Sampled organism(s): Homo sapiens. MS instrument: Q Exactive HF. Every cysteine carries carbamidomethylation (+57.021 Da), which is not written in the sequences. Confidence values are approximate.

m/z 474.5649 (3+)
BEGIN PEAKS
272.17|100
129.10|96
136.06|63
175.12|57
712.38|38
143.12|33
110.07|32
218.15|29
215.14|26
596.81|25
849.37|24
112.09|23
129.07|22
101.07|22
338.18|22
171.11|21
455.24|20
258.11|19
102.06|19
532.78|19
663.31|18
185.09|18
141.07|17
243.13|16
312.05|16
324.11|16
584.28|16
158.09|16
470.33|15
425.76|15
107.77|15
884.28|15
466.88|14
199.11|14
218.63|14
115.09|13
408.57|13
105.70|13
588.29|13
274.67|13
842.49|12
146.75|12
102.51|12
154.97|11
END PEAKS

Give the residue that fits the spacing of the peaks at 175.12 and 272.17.
Delta = 97.05; match: proline (P) (residue mass 97.05).

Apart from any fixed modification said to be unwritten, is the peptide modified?
Yes, the peptide is modified: phosphorylation on S9.

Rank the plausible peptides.
IEQLQKENS[+79.9663]PR
ID confidence: 99%

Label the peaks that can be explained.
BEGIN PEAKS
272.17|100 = y2
129.10|96 = none
136.06|63 = none
175.12|57 = y1
712.38|38 = y6-H3PO4
143.12|33 = none
110.07|32 = none
218.15|29 = none
215.14|26 = a2
596.81|25 = none
849.37|24 = none
112.09|23 = imm R-NH3
129.07|22 = none
101.07|22 = imm Q
338.18|22 = none
171.11|21 = none
455.24|20 = y4-H3PO4
258.11|19 = none
102.06|19 = imm E
532.78|19 = none
663.31|18 = none
185.09|18 = none
141.07|17 = none
243.13|16 = b2
312.05|16 = none
324.11|16 = none
584.28|16 = y5-H3PO4
158.09|16 = y1-NH3
470.33|15 = none
425.76|15 = none
107.77|15 = none
884.28|15 = none
466.88|14 = none
199.11|14 = none
218.63|14 = none
115.09|13 = none
408.57|13 = none
105.70|13 = none
588.29|13 = none
274.67|13 = none
842.49|12 = none
146.75|12 = none
102.51|12 = none
154.97|11 = none
END PEAKS

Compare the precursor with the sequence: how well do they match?
The computed m/z is 474.5643; the error is therefore +1.2 ppm.